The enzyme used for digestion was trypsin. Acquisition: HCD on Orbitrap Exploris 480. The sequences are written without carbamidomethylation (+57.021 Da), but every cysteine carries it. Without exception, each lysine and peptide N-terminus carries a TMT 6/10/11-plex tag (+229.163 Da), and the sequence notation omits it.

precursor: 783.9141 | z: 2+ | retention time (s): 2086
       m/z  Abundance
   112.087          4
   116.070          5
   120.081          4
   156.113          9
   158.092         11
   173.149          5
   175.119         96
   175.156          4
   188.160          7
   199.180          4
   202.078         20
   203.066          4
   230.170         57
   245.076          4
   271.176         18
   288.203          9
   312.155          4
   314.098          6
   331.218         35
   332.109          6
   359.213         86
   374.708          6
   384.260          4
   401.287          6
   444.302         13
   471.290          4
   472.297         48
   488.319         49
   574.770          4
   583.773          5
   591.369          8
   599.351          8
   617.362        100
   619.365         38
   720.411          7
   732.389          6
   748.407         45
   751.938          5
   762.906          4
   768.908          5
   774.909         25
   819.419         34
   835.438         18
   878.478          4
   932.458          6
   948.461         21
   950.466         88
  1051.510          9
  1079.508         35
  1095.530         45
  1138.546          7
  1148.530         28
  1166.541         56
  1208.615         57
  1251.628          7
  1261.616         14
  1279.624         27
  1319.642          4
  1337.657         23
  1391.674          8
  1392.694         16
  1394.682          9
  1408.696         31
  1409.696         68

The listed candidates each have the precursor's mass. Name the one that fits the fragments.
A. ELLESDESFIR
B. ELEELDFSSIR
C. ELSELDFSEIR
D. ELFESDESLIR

D, which is ELFESDESLIR. A count of matched b and y ions gives 8 for A, 8 for B, 8 for C and 19 for D.

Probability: 99%
Annotation: 112.087 R-17 immonium; 120.081 F immonium; 158.092 y1-17; 175.119 y1; 203.066 internal-SD; 230.170 tag ion; 245.076 internal-DE; 271.176 y2-17; 288.203 y2; 314.098 internal-ESD-18; 331.218 a1; 332.109 internal-ESD; 359.213 b1; 384.260 y3-17; 401.287 y3; 444.302 a2; 471.290 y4-17; 472.297 b2; 488.319 y4; 591.369 a3; 599.351 y5-18; 617.362 y5; 619.365 b3; 720.411 a4; 732.389 y6; 748.407 b4; 774.909 p-18^2; 819.419 y7; 835.438 b5; 932.458 b6-18; 948.461 y8; 950.466 b6; 1051.510 a7; 1079.508 b7; 1095.530 y9; 1138.546 a8; 1148.530 b8-18; 1166.541 b8; 1208.615 y10; 1251.628 a9; 1261.616 b9-18; 1279.624 b9